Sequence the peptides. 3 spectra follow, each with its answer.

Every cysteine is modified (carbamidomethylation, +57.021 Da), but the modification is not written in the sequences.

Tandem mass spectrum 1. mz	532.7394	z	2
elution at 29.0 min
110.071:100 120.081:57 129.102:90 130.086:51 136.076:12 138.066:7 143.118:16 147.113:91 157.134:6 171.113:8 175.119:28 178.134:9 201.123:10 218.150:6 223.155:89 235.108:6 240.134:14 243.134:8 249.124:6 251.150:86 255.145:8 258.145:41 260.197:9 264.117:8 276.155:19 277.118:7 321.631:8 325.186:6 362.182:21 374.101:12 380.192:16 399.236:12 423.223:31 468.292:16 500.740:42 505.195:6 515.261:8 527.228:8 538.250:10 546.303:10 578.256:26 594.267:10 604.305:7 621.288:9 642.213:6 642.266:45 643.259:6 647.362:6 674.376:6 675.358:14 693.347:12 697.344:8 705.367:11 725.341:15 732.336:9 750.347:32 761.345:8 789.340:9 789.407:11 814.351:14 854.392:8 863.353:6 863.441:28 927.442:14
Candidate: HLEM[Oxidation]DFEK
Confidence in the match: almost certain, 99%
Elemental formula: C46H69N11O16S | Matched intensity: 63% | Source protein: Protein Hook homolog 2 (HOOK2, Q96ED9)
Peak annotations: 110.071 [imm H], 120.081 [imm F], 129.102 [y1-18], 130.086 [y1-17], 147.113 [y1], 223.155 [a2], 243.134 [LE internal], 249.124 [FE-28 internal], 251.150 [b2], 258.145 [y2-18], 264.117 [b4^2+], 276.155 [y2], 277.118 [FE internal], 321.631 [b5^2+], 362.182 [b3-18], 380.192 [b3], 423.223 [y3], 500.740 [p-64^2+], 505.195 [LEM[Oxidation]D internal], 527.228 [b4], 538.250 [y4], 578.256 [b5-64], 621.288 [y5-64]

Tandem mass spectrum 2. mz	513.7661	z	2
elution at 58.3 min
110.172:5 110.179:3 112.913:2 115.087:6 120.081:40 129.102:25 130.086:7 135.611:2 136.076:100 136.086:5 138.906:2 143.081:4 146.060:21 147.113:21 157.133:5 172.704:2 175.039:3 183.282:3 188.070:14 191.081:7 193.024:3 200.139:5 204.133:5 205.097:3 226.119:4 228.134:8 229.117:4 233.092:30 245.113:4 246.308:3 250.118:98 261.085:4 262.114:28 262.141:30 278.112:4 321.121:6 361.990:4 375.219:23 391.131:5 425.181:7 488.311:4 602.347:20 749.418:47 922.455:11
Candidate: NYFNILDK
Confidence in the match: almost certain, 99%
Elemental formula: C48H71N11O14 | Matched intensity: 71% | Source protein: F-box only protein 25 (FBXO25, Q8TCJ0)
Peak annotations: 120.081 [imm F], 129.102 [y1-18], 130.086 [y1-17], 136.076 [imm Y], 147.113 [y1], 200.139 [NI-28 internal], 228.134 [NI internal], 229.117 [LD internal], 245.113 [y2-17], 250.118 [a2], 261.085 [b2-17], 262.141 [y2], 278.112 [b2], 375.219 [y3], 425.181 [b3], 488.311 [y4], 602.347 [y5], 749.418 [y6]

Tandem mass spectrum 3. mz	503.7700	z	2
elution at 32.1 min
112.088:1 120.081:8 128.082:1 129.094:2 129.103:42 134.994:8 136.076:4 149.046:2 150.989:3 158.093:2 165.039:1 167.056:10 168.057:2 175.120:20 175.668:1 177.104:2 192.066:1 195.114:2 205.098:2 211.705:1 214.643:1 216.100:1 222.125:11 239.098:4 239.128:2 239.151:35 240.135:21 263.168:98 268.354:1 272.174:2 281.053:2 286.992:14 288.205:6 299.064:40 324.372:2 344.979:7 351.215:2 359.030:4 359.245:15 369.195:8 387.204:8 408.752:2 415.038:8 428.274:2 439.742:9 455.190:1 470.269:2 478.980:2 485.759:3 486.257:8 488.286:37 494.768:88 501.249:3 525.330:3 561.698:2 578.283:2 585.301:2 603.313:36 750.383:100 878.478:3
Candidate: QKFDEALR
Confidence in the match: highly likely, 90%
Elemental formula: C44H71N13O14 | Matched intensity: 55% | Source protein: Phosphatidylinositol 4,5-bisphosphate 3-kinase catalytic subunit beta isoform (PIK3CB, P42338)
Peak annotations: 112.088 [imm R-17], 120.081 [imm F], 158.093 [y1-17], 175.120 [y1], 239.151 [b2-18], 240.135 [b2-17], 288.205 [y2], 359.245 [y3], 387.204 [b3-17], 439.742 [y7^2+], 488.286 [y4], 494.768 [p-18^2+], 501.249 [b4-18], 585.301 [y5-18], 603.313 [y5], 750.383 [y6], 878.478 [y7]

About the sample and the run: Sample species: Homo sapiens. The enzyme used for digestion was trypsin. The peptide ions were fragmented by HCD.